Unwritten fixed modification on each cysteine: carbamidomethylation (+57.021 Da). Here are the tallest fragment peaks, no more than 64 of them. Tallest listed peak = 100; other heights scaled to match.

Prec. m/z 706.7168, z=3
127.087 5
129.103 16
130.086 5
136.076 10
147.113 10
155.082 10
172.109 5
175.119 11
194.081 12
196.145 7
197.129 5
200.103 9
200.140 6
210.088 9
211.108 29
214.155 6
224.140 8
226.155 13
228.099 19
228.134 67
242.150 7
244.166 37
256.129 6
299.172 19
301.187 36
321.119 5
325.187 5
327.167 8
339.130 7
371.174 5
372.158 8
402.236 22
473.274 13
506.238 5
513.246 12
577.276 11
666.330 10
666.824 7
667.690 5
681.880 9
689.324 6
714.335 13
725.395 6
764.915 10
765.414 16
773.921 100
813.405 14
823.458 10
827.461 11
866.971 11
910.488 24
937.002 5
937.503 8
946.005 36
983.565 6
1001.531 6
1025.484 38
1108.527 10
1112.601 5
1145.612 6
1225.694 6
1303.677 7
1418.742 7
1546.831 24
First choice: VQASSVPSHLERPSAVATGPK 0.99
PTMs: none; Elemental formula: C91H152N28O30; Mass error: +2.7 ppm; Matched intensity: 69%; Bond coverage: 16 of 20; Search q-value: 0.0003; Protein: Uncharacterized protein (TDE_0843, Q73PF6); Taxon: Treponema denticola; Measured neutral mass: 2117.129 Da
Explained peaks:
127.087,GP-CO internal
129.103,y1-H2O
130.086,y1-NH3
147.113,y1
155.082,GP internal
172.109,QA-CO internal
197.129,VP internal
200.103,QA internal
200.140,a2
211.108,b2-NH3
226.155,y2-H2O
228.134,b2
244.166,y2
256.129,PSA internal
299.172,b3
301.187,y3
327.167,ATGP internal
402.236,y4
473.274,y5
681.880,y13++
725.395,y14++
764.915,y15-H2O++
765.414,y15-NH3++
773.921,y15++
823.458,y16++
827.461,y9
866.971,y17++
910.488,y18++
937.002,y19-H2O++
937.503,y19-H2O++ M+1
946.005,y19++
983.565,y10
1001.531,y20-NH3++
1112.601,y11
1225.694,y12
1546.831,y15
Looks chimeric with: QLM[+15.9949]PDVHAMAER, 2+, precursor 707.34. Ions: y1 175.119, b2 242.150, y4 506.238, y5 577.276, y6 714.335, y7 813.405, y9 1025.484

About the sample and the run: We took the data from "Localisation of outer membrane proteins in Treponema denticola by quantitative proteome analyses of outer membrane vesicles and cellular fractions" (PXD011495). Organism: Treponema denticola ATCC 35405. Recorded for this sample: strain: ATCC 35405. The protein sample was treated with trypsin for digestion. Fragment spectra were generated by HCD and measured on Q Exactive.